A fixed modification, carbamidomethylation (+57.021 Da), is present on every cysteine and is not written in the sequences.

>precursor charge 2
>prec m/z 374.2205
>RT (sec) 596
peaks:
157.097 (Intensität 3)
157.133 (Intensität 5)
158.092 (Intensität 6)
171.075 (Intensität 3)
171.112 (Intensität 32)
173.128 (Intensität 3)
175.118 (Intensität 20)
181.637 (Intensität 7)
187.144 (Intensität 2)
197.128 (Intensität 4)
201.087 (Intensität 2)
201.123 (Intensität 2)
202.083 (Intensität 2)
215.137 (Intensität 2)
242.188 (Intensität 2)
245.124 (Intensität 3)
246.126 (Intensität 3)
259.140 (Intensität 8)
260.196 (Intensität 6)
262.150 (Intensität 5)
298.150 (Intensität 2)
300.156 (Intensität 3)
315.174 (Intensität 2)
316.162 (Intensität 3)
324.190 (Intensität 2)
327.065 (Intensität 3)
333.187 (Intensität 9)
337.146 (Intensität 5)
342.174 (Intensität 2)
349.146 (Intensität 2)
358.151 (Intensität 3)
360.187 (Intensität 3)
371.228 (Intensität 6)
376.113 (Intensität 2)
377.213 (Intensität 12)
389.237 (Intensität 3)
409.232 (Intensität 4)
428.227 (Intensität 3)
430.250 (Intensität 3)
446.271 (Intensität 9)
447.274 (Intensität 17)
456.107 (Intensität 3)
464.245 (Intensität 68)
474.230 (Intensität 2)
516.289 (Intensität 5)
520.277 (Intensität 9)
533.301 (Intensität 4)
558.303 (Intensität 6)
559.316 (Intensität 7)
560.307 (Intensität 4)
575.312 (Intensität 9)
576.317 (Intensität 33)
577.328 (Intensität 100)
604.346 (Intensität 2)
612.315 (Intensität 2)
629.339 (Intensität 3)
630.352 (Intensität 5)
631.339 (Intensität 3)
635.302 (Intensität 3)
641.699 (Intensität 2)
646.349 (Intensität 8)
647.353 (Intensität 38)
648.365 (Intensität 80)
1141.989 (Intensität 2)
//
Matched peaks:
175.118,y1 +R
377.213,y3 +TT
464.245,y4 +S
577.328,y5 +L
648.365,y6 +A
171.112,b2 +VA
371.228,b4 +LS
158.092,y1-NH3
259.140,y2-NH3
360.187,y3-NH3
559.316,y5-H2O
560.307,y5-NH3
630.352,y6-H2O
631.339,y6-NH3
173.128,LS-CO internal
201.123,LS internal
Potential peptides:
* VALSTTR [high]
Modifications: none | Chemical formula: C31H58N10O11 | Calculated monoisotopic mass: 746.4287 Da | Intensity explained: 58% | From protein: Phospholipid-transporting ATPase NEO1 (NEO1, P40527) | Location: 553-559 | Species: Saccharomyces cerevisiae | Precursor neutral mass: 746.426 Da | Stretches of unproven order: none
Likely interfering peptide: VAELASR, 2+, precursor 373.21. Ions: y2 262.150, b3 300.156, y3 333.187, y4 446.271, y5 575.312, y6 646.349

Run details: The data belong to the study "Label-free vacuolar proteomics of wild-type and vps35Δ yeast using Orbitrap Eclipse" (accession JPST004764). Sample: Saccharomyces cerevisiae. Vacuole isolation from stationary-phase cells; digestion with the Preomics iST kit; label-free DDA on an Orbitrap Eclipse with FAIMS (-45/-65 V); Proteome Discoverer search against UniProt yeast, 1% FDR. The sample: strain: BY4741; material: isolated vacuoles; genotype: vps35 deletion; time: stationary phase. Proteolytic enzyme: trypsin. The instrument was Orbitrap Eclipse, and the fragmentation method was HCD.